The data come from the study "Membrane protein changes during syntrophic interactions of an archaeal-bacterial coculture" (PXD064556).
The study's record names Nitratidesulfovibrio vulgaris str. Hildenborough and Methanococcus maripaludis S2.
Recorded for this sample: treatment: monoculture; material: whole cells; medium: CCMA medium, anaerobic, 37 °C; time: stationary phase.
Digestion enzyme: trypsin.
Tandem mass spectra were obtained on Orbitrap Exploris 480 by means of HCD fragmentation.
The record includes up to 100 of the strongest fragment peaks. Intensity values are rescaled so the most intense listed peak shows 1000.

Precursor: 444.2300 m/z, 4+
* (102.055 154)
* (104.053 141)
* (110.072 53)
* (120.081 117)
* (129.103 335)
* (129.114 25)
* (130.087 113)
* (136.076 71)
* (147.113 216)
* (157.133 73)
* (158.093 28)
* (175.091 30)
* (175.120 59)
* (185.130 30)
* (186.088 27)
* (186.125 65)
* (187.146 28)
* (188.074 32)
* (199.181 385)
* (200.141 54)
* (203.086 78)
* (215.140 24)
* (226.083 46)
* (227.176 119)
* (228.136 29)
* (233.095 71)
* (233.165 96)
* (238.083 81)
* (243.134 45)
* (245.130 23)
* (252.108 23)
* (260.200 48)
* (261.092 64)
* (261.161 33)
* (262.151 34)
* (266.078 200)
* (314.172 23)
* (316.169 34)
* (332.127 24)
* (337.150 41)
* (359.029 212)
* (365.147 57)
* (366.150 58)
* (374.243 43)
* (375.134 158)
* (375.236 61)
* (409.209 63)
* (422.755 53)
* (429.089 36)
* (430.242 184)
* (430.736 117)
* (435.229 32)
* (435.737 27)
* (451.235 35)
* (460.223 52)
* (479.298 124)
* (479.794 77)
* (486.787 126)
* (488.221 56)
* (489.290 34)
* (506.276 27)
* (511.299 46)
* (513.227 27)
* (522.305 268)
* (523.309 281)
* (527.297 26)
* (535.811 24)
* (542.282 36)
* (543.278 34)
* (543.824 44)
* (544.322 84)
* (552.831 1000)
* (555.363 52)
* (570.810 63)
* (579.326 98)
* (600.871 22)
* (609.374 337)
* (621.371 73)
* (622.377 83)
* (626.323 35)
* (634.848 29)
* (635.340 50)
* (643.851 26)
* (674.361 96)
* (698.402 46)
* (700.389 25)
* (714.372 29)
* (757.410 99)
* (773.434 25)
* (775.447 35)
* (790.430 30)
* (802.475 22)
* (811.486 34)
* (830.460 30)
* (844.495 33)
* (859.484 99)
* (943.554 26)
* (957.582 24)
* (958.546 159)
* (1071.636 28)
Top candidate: MENLENALGKYHNIK
Confidence in the match: 99%
Modified residues: none | Theoretical neutral mass: 1772.8880 Da | Error: +1.7 ppm | Matched intensity: 34% | Bond coverage: 12 of 14 | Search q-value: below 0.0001 | Protein: CBS domain-containing protein (MMP0101, Q6M117) | Location: 1-15 | Organism: Methanococcus maripaludis | Stretches of unproven order: M1-E2, G9-K10
Fragment matches:
102.055 E immonium
104.053 M immonium
110.072 H immonium
129.103 y_1-H2O
130.087 y_1-NH3
136.076 Y immonium
147.113 y_1
233.095 a_2
260.200 y_2
261.092 b_2
374.243 y_3
375.134 b_3
430.242 y_7++
460.223 a_4
486.787 y_8++
488.221 b_4
511.299 y_4
522.305 y_9++
543.278 b_14+++
570.810 y_10-NH3++
579.326 y_10++
634.848 y_11-H2O++
635.340 y_11-NH3++
643.851 y_11++
674.361 y_5
700.389 y_12++
757.410 y_13++
859.484 y_7